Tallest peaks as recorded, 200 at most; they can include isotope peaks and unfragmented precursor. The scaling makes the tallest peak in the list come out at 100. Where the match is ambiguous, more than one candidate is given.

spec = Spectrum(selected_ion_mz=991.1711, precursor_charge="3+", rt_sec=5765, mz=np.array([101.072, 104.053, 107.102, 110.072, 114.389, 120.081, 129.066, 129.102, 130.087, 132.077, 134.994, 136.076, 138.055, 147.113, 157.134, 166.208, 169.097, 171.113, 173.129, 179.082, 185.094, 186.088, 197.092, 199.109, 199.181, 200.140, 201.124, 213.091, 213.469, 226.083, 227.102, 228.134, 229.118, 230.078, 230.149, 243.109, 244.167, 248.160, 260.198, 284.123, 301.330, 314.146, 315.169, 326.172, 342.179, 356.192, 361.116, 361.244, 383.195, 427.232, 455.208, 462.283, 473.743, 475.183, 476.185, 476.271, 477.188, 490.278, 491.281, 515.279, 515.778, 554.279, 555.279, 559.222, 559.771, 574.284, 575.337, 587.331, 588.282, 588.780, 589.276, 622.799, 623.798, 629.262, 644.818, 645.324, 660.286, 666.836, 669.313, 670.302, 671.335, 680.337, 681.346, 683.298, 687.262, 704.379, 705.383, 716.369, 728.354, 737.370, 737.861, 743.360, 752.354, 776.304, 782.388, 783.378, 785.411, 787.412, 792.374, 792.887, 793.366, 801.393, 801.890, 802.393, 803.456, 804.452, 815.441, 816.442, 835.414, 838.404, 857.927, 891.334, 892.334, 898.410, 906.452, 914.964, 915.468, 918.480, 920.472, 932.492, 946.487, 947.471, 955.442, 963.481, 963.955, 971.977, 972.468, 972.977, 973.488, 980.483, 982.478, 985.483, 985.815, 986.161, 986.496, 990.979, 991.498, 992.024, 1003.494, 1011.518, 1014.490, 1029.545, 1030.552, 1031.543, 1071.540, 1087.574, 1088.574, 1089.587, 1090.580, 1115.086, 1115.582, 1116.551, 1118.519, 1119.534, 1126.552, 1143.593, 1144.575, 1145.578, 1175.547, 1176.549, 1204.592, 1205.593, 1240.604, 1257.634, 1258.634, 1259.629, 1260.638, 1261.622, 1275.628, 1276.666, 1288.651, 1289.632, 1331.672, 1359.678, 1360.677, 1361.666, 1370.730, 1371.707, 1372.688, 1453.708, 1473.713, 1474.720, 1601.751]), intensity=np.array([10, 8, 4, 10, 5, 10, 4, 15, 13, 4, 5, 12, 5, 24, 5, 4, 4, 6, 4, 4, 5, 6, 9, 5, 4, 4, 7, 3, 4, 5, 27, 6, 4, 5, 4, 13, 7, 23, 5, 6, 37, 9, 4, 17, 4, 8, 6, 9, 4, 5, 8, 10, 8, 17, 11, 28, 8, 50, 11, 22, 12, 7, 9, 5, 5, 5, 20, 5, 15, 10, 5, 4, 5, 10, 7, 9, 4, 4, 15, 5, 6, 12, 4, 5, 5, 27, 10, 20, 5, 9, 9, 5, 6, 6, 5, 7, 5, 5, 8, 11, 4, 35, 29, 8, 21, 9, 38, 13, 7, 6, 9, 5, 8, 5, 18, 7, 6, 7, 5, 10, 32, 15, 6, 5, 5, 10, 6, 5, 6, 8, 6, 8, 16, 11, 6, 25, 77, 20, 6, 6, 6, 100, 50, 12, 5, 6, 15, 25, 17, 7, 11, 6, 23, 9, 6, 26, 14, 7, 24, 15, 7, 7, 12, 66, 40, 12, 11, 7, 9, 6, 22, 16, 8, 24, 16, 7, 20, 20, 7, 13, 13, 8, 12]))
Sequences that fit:
#1 GRYLPEVMGDGLANQINNPEVEVDITK [probable]
Theoretical neutral mass: 2970.4757 Da
Backbone bonds with an ion: 23 of 26
Protein's organism: Mus musculus
Measured neutral mass: 2970.491 Da
Residues whose order the peaks leave open: G1-L4
Peak identities: 1029.545 y9; 1257.634 y11; 1030.552 y9 isotope; 490.278 b4; 1258.634 y11 isotope; 815.441 b7; 801.393 b15++; 946.487 b8; 801.890 b15++ isotope; 476.271 y4; 704.379 y6; 227.102 internal PE; 1143.593 y10; 1175.547 b11; 147.113 y1; 1359.678 b13; 248.160 y2; 1118.519 b10; 515.279 y9++; 1288.651 b12; 803.456 y7; 575.337 y5; 1370.730 y12; 716.369 b6; 906.452 b17-NH3++; 326.172 internal PEV; 1360.677 b13 isotope; 985.815 parent-NH3+++ isotope; 1289.632 y24-NH3++; 1176.549 b11 isotope; 129.102 y1-H2O; 669.313 internal PEVEVD; 588.282 b11++; 130.087 y1-NH3; 243.109 internal NQ; 816.442 b7 isotope; 1473.713 b14; 136.076 imm Y; 515.778 y9++ isotope; 1601.751 b15; 1240.604 y11-NH3; 1259.629 y11 2nd isotope; 680.337 b13++; 1260.638 a12; 792.887 b15-NH3++; 491.281 b4 isotope; 932.492 y8; 462.283 a4; 588.780 b11++ isotope; 971.977 b18++; 101.072 imm Q; 705.383 y6 isotope; 629.262 internal PEVMGD; 737.370 b14++; 314.146 internal ANQ; 857.927 b16++; 361.244 y3; 804.452 y7 isotope; 645.324 b12++ isotope; 802.393 b15++ 2nd isotope; 104.053 imm M; 792.374 b15-H2O++; 1331.672 a13; 473.743 b8++; 985.483 parent-NH3+++; 1474.720 b14 isotope; 356.192 internal NQI; 554.279 internal PEVEV; 201.124 internal EV-CO; 918.480 y17-H2O++; 644.818 b12++; 914.964 b17++; 1011.518 y9-H2O; 671.335 b13-H2O++; 1003.494 b9; 228.134 internal IN; 186.088 internal AN; 171.113 internal GL; 915.468 b17++ isotope; 1126.552 y10-NH3; 361.116 internal MGDG; 963.481 b18-NH3++; 728.354 b14-H2O++; 199.109 internal PE-CO; 230.078 internal GDG; 559.771 b10++; 587.331 b5; 427.232 internal LANQ; 342.179 internal INN; 230.149 y2-H2O; 229.118 internal EV; 200.140 internal IN-CO

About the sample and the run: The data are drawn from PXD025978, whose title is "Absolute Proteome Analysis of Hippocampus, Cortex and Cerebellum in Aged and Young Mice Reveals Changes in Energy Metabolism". Source organism: Mus musculus. Sample details: strain: C57BL/10J; extract: SDS lysate, MED FASP LysC and trypsin digest. Proteins were proteolysed with trypsin. Fragmentation was carried out by HCD, with Q Exactive HF as the instrument.